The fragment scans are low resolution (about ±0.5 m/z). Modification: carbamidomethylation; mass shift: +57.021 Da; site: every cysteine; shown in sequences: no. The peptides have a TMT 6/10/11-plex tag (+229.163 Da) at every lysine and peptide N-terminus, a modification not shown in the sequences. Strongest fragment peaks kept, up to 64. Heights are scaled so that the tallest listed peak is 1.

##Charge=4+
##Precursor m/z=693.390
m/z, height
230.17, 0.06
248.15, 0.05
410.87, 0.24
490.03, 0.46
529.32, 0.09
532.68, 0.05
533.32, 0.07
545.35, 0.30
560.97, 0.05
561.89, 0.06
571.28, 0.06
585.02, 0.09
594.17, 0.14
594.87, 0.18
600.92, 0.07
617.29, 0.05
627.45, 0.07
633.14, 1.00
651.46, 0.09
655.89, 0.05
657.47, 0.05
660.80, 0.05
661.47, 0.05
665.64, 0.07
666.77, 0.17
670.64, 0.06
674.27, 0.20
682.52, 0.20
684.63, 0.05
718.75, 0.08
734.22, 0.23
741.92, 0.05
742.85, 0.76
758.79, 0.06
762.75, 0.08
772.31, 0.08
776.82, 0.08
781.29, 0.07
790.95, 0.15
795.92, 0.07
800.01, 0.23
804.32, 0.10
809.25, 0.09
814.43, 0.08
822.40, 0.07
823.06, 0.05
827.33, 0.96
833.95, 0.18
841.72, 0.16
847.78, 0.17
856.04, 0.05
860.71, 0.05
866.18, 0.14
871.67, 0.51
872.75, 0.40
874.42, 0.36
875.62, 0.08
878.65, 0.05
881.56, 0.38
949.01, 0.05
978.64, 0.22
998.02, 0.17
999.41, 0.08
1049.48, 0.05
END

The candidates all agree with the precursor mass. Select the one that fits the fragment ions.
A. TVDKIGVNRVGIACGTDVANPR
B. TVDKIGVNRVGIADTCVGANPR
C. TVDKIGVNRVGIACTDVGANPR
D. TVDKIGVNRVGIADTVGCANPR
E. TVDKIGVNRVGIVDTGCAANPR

Option D: TVDKIGVNRVGIADTVGCANPR. Matched b and y ion counts: 16 for A, 20 for B, 15 for C, 24 for D and 14 for E.

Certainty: very high
Interpreted peaks: 617.29: y5, 674.27: y6, 874.42: y8, 878.65: y17^2, 742.85: y19^3, 814.43: y21^3, 545.35: b3, 856.04: b12^2, 594.87: b13^3, 949.01: b14^2, 633.14: b14^3, 666.77: b15^3, 833.95: b20^3, 866.18: b21^3